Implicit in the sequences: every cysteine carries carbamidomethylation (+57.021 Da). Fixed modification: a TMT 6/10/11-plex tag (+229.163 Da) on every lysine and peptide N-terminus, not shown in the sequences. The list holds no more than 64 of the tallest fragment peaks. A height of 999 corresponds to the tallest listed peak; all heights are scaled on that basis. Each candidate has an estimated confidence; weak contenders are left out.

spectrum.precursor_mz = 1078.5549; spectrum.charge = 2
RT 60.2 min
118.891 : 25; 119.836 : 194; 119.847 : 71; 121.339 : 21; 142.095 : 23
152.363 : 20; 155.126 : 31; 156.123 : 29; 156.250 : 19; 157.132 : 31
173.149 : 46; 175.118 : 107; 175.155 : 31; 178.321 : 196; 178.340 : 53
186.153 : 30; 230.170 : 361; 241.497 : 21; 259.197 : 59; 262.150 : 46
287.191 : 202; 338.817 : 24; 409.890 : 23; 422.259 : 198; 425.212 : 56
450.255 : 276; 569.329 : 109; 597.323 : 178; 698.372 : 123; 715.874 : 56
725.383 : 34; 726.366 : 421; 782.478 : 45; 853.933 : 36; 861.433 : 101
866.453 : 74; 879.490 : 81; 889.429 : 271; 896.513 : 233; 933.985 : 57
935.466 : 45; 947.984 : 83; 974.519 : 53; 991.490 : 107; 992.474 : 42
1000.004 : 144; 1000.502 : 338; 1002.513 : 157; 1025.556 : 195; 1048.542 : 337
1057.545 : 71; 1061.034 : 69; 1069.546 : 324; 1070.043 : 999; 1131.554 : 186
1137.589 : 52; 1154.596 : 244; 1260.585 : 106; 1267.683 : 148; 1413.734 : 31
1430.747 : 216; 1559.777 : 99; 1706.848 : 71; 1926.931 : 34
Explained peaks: 175.12: y1 | 262.15: y2 | 425.21: y3 | 782.48: y4 | 896.51: y5 | 1025.56: y6 | 1154.60: y7 | 1267.68: y8 | 1430.75: y9 | 715.87: y9^2 | 1559.78: y10 | 1706.85: y11 | 853.93: y11^2 | 935.47: y12^2 | 287.19: b1 | 450.26: b2 | 597.32: b3 | 726.37: b4 | 889.43: b5 | 1002.51: b6 | 1131.55: b7 | 866.45: b10^2 | 947.98: b11^2 | 991.49: b12^2 | 879.49: y5-NH3 | 259.20: a1 | 422.26: a2 | 569.33: a3 | 698.37: a4 | 861.43: a5 | 974.52: a6 | 1069.55: p-H2O^2 | 1070.04: p-NH3^2 | 230.17: whole tag
Suggested sequence: GYFEYIEENKYSR (99%)
Mods: only the fixed ones | Elemental formula: C94[13C]8H148N20[15N]2O29 | Calculated mass: 2155.0992 Da | Error: -1.8 ppm | Backbone bonds with an ion: 12 of 12 | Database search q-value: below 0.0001 | From protein: Heterogeneous nuclear ribonucleoprotein U (HNRNPU, Q00839) | Position in protein: 256-268 | Protein's organism: Homo sapiens | Observed mass: 2155.095 Da | Order taken from the database: none

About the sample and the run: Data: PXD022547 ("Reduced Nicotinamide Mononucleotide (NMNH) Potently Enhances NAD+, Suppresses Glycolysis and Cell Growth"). The sample material stems from Homo sapiens. Conditions of this sample: material: cultured cells. Enzyme: trypsin. Instrument and fragmentation method: Orbitrap Fusion Lumos, HCD.